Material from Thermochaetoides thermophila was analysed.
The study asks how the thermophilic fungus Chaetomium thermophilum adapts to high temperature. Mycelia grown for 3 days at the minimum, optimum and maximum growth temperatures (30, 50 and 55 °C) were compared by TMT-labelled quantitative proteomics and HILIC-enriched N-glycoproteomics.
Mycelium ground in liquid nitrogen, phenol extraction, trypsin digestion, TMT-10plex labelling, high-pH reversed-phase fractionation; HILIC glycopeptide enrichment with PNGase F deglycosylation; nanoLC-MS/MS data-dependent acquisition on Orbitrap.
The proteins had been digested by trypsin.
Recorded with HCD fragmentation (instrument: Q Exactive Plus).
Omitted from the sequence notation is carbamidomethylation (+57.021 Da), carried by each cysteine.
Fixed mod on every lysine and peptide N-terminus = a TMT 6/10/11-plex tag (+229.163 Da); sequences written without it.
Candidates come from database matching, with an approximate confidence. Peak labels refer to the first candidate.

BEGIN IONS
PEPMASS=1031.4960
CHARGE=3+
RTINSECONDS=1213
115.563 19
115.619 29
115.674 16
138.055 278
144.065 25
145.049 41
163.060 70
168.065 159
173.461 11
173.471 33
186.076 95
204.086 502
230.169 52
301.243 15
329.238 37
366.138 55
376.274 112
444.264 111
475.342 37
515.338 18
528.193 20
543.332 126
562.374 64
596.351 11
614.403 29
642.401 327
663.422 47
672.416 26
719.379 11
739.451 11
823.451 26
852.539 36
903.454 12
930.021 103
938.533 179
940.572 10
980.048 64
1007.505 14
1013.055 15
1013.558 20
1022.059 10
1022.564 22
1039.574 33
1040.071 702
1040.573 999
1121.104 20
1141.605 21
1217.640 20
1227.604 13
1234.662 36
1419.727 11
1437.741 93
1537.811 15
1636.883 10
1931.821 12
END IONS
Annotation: HexNAc fragment at 138.055; HexNAc fragment at 144.065; HexNAc-2H2O at 168.065; HexNAc-H2O at 186.076; HexNAc at 204.086; tag ion at 230.169; a1 at 301.243; b1 at 329.238; HexHexNAc at 366.138; y1 at 376.274; b2 at 444.264; y2 at 475.342; a3 at 515.338; Hex2HexNAc at 528.193; b3 at 543.332; y3 at 562.374; a4 at 614.403; b4 at 642.401; y4 at 663.422; b5 at 739.451; y5 at 823.451; b6 at 852.539; Y0(2+) at 938.533; y7-NH3 at 1007.505; Y1(2+) at 1040.071; Y1(2+) iso1 at 1040.573; Y2(2+) at 1141.605; y9-NH3 at 1217.640; y9 at 1234.662
ID: VDVVPLSN[Glycan:HexNAc2Hex5]CTSVK
Chance of being right: 0.90
Modifications: an N-glycan of composition HexNAc2Hex5 on N8
Elemental formula: C122[13C]8H220N20[15N]2O60S
Bonds covered: 11 of 12
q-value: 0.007
Protein match: Serine-type endopeptidase-like protein (CTHT_0039850, G0S8P3)